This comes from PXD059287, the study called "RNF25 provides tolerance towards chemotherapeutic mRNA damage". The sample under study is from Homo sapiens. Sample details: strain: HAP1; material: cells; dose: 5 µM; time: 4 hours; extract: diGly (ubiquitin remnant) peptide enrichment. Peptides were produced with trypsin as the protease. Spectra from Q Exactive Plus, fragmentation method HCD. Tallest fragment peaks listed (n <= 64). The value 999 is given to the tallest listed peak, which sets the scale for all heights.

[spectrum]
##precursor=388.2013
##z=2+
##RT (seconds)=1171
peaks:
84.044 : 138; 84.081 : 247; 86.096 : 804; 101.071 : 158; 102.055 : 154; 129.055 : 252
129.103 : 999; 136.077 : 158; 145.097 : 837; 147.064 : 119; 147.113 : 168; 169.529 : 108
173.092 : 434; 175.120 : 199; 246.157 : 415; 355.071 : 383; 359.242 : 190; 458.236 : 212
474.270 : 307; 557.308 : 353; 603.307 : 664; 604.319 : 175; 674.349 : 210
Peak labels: y1 +R = 175.120; y2 +A = 246.157; y3 +L = 359.242; y4 +D = 474.270; y5 +E = 603.307; y6 +A = 674.349; b2 +TA = 173.092; a2 = 145.097; immonium E-H2O = 84.044; immonium L/I = 86.096; immonium E = 102.055
Peptide call: TAEDLAR
Certainty: 0.99
PTMs: none
Calculated monoisotopic mass: 774.3872 Da
Matched intensity: 57%
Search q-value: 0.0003
From protein: Death-associated protein kinase 1 (DAPK1, P53355)
Protein positions: 645-651
Protein's organism: Homo sapiens
Observed mass: 774.388 Da
Order not fixed by the main ion series: none